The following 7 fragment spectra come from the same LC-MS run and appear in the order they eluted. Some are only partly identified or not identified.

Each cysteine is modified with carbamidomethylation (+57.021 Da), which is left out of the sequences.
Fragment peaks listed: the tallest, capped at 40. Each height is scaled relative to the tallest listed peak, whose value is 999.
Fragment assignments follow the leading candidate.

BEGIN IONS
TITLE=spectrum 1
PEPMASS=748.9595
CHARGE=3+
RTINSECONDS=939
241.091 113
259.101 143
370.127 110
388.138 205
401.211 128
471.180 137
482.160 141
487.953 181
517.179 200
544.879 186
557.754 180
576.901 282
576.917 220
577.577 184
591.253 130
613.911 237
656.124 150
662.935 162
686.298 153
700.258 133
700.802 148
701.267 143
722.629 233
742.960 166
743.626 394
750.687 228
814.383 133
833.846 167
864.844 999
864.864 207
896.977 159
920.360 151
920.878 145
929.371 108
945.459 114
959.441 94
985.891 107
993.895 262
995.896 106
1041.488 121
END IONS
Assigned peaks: {"y6": 814.383, "y9++": 591.253, "y14++": 864.844, "y15++": 929.371, "y16++": 993.895, "y16+++": 662.935, "b3": 388.138, "b4": 517.179, "y15-H2O++": 920.360, "b3-H2O": 370.127, "precursor-H2O+++": 742.960}
Likeliest peptide: EEEEPM[Oxidation]DTSS[Phospho]VTHTEHYK
Probability: 35%
Also possible: EEEEPM[Oxidation]DTSSVTHTEHY[Phospho]K (30%); EEEEPM[Oxidation]DTSSVT[Phospho]HTEHYK (10%); EEEEPM[Oxidation]DTS[Phospho]SVTHTEHYK (10%)
Same sequence; the site is what is uncertain.

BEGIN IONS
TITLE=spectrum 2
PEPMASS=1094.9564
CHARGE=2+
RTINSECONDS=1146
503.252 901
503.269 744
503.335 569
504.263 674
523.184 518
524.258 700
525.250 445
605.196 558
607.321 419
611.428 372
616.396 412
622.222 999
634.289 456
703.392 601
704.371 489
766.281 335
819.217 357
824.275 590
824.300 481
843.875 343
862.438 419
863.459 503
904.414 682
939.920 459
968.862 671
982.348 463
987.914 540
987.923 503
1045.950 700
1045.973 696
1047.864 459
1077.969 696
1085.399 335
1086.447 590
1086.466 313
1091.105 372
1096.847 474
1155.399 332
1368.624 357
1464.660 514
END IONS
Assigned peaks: none
Likeliest peptide: not identified

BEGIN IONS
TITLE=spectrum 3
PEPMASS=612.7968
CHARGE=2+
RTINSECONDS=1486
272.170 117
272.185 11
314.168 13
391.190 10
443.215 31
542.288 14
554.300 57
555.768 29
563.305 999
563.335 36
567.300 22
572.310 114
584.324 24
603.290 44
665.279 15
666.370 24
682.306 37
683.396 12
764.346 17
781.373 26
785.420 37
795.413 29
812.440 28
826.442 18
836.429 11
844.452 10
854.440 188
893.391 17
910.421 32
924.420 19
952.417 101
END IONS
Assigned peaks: none
Likeliest peptide: unknown

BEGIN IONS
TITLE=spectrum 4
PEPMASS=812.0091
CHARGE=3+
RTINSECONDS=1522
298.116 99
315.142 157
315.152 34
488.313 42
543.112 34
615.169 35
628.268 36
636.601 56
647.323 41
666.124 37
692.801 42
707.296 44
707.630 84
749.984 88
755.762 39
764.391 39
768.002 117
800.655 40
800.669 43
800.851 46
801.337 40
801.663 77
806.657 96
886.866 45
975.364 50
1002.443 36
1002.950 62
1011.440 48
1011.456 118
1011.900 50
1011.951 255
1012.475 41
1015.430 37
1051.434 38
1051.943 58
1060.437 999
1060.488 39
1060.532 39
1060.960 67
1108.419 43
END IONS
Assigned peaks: {"y4": 488.313, "y9": 1012.475, "y17++": 1011.900, "y18++": 1060.437, "b2": 315.142, "b5": 628.268, "y18-H3PO4++": 1011.456, "y18-H2O++": 1051.434, "b2-NH3": 298.116, "y18-H3PO4++ isotope": 1011.951, "y18-H2O++ isotope": 1051.943}
Likeliest peptide: WQPDTEEEYEDSS[Phospho]GNVVNKK
Probability: 45%
Also possible: WQPDTEEEYEDS[Phospho]SGNVVNKK (40%)
Same sequence; the site is what is uncertain.

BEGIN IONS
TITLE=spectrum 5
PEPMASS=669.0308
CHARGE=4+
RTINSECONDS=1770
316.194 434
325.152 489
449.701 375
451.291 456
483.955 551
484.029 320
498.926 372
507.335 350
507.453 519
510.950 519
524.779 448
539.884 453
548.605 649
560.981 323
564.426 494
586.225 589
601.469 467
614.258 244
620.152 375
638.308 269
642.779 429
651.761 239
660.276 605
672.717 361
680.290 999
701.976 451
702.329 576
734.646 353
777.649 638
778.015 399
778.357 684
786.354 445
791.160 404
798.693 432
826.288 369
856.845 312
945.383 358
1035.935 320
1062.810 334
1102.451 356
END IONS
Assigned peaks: none
Likeliest peptide: unassigned

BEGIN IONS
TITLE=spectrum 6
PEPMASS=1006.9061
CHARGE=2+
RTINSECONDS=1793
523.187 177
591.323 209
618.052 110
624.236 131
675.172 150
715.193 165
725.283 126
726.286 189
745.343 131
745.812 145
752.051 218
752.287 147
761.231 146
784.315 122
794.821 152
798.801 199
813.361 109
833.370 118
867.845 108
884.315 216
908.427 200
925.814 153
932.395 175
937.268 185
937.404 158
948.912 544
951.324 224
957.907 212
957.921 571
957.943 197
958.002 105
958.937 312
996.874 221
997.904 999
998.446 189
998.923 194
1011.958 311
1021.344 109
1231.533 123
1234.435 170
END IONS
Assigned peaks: {"y10": 1231.533, "y13++": 745.812, "b4": 523.187, "b5": 624.236, "b6": 725.283, "b10": 1234.435, "y14-NH3++": 794.821, "precursor-H3PO4++": 957.921, "precursor-H2O++": 997.904}
Likeliest peptide: EFMDTTGERS[Phospho]PS[Phospho]PLTGK
Probability: 55%
Also possible: EFMDTTGERS[Phospho]PSPLT[Phospho]GK (15%); EFMDTT[Phospho]GERSPS[Phospho]PLTGK (5%)
Same sequence; the site is what is uncertain.

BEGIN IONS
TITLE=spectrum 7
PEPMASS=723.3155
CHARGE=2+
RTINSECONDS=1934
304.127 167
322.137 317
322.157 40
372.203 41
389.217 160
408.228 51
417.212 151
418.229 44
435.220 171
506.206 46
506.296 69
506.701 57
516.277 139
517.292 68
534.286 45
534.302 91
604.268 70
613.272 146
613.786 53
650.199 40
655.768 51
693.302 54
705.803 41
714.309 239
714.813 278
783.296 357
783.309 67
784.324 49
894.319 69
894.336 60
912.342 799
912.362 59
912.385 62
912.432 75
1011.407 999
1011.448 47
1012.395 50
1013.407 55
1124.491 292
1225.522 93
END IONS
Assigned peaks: {"y5": 783.296, "y6": 912.342, "y7": 1011.407, "y7++": 506.206, "y8": 1124.491, "y9": 1225.522, "y9++": 613.272, "b3": 322.137, "b4": 435.220, "b5": 534.286, "y6-H2O": 894.336, "y9-H2O++": 604.268, "b3-H2O": 304.127, "b4-H2O": 417.212, "b5-H2O": 516.277, "a5": 506.296, "precursor-H2O++": 714.309, "precursor-NH3++": 714.813}
Likeliest peptide: GYTLVEY[Phospho]ETYK
Probability: 80%
Also possible: GYTLVEYETY[Phospho]K (15%)
Same sequence; the site is what is uncertain.

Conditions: Material from Homo sapiens was analysed. Proteolytic enzyme: trypsin.